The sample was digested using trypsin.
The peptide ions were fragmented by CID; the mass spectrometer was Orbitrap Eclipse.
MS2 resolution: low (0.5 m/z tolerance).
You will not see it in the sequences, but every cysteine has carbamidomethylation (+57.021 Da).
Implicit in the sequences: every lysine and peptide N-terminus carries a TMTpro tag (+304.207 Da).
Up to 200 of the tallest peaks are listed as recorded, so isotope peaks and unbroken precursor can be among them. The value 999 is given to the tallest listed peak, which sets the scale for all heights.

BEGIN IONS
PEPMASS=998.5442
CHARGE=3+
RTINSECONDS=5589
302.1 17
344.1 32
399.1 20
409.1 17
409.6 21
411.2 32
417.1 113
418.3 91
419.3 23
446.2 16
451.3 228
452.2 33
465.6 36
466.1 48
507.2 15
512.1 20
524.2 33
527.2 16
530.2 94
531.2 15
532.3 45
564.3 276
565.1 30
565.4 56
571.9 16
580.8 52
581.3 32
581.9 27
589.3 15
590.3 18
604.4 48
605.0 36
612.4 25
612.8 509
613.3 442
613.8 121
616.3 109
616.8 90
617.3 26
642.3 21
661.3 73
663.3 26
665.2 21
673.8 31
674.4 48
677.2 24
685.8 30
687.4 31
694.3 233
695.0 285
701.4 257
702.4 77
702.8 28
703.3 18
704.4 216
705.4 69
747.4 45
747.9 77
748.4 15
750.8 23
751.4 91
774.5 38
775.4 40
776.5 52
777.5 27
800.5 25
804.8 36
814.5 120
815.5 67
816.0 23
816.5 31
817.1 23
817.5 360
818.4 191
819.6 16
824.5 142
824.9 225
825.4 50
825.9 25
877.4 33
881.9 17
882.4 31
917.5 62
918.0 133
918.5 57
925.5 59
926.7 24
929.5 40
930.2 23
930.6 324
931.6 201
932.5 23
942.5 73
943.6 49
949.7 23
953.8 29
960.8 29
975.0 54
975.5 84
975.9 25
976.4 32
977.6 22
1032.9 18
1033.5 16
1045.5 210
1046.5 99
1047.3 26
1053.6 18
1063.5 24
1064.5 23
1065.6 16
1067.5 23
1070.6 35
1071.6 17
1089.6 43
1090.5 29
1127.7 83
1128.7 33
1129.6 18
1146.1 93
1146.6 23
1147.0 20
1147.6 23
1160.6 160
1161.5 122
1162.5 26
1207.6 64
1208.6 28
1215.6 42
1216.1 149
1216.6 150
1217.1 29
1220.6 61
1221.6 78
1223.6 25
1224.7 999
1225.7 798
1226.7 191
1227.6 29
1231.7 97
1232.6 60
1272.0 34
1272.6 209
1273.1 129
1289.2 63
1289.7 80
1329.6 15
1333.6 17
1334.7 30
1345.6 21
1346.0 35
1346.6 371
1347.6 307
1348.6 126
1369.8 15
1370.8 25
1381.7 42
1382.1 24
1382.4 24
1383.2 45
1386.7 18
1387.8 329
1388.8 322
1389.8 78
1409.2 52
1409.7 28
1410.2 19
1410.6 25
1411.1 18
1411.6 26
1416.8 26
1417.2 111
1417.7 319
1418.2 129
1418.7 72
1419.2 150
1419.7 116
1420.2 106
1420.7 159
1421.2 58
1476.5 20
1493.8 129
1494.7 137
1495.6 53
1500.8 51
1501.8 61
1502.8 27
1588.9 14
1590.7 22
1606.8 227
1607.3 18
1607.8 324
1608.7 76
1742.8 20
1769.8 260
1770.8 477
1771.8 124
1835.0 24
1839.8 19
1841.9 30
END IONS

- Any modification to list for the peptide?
  No, none.

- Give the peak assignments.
  y8+ = 1224.7, y8+ M+1 = 1225.7, y8++ = 612.8, b10+ = 1346.6, b5+ = 817.5, y9+ = 1387.8, b6+ = 930.6, y9+ M+1 = 1388.8, b10+ M+1 = 1347.6, y2+ or y7++ = 564.3, b13+ = 1769.8, y3+ = 701.4, y9++ = 694.3, y1+ = 451.3, b12+ = 1606.8, y11++ = 824.9, b4+ = 704.4, b7+ = 1045.5, b20++ = 1272.6, b6+ M+1 = 931.6, b5+ M+1 = 818.4, b8+ = 1160.6, b19++ = 1216.1, b11+ M+1 = 1494.7, y13++ = 918.0, b11+ = 1493.8, b8+ M+1 = 1161.5, y4+ = 814.5, b9++ = 616.3, b7+ M+1 = 1046.5, b9+ or y19++ = 1231.7, y17++ = 1146.1, y10++ = 751.4, y14++ = 975.5, y7+ = 1127.7, y3+ M+1 = 702.4, y5+ = 942.5, b4+ M+1 = 705.4, y4+ M+1 = 815.5, y5+ M+1 = 943.6, b2+ = 532.3, y6+ = 1070.6, y7+ M+1 = 1128.7, y1+ M+1 = 452.2, b4-NH3+ = 687.4, y6+ M+1 = 1071.6, b3+ = 589.3

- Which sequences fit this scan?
  1. LNGDIIDDADFIYPGQQLHLK [99%]

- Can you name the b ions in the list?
  b2, b3, b4, b5, b6, b7, b8, b9, b10, b11, b12, b13, b19 and b20.

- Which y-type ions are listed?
  y1, y3, y4, y5, y6, y7, y8, y9, y10, y11, y13, y14 and y17.

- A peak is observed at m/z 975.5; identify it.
  The signal at m/z 975.5 is annotated y14++: the last 14 residues (DADFIYPGQQLHLK), charge 2+.